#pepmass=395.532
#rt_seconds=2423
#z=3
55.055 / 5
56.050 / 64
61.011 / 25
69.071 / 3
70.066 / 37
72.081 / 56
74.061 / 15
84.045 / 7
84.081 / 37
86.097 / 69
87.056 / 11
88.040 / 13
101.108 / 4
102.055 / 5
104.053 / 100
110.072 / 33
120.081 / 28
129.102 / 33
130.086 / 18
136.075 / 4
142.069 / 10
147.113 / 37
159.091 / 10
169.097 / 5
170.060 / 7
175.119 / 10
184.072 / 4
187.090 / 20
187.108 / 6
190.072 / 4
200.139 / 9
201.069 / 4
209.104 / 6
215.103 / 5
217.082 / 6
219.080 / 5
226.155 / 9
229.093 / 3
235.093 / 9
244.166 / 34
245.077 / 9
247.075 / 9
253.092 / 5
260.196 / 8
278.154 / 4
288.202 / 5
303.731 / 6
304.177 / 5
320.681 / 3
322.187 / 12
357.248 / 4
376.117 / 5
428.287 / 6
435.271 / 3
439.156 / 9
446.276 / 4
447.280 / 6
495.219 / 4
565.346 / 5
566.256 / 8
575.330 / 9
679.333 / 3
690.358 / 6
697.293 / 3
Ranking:
* MMDELHALPK, confident, 99%
Chemical formula: C51H85N13O15S2 | Calculated monoisotopic mass: 1183.5730 Da | Explained intensity: 58% | Bond coverage: 5 of 9 | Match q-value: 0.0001 | Protein: Deoxyadenosine/deoxycytidine kinase (Dck) (FTRO_0022040, A0A3F3HEP2) | Location: 111-120 | Order not fixed by the main ion series: M1-L5
Peak annotations: 147.11: y1, 74.06: y1^2+, 244.17: y2, 357.25: y3, 428.29: y4, 565.35: y5, 129.10: y1-H2O, 130.09: y1-NH3, 226.16: y2-H2O, 245.08: b2-H2O, 235.09: a2, 209.10: internal-HA, 219.08: internal-MD-CO, 247.08: internal-MD, 322.19: internal-LHA, 376.12: internal-MDE, 435.27: internal-LHAL, 495.22: internal-DELH, 70.07: imm(P), 84.05: imm(E-H2O), 84.08: imm(K-NH3), 86.10: imm(L/I), 88.04: imm(D), 101.11: imm(K), 102.06: imm(E), 104.05: imm(M), 110.07: imm(H)

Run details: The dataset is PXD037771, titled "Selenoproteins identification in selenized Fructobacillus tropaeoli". The sample originates from Fructobacillus tropaeoli. Sample details: strain: CRL 2034; material: cell-free extract; medium: MRSf; time: 24 h growth; extract: size-exclusion chromatography selenium peak fraction, trypsin digest. The peptides result from digestion with trypsin. Spectra from Q Exactive HF, fragmentation method HCD.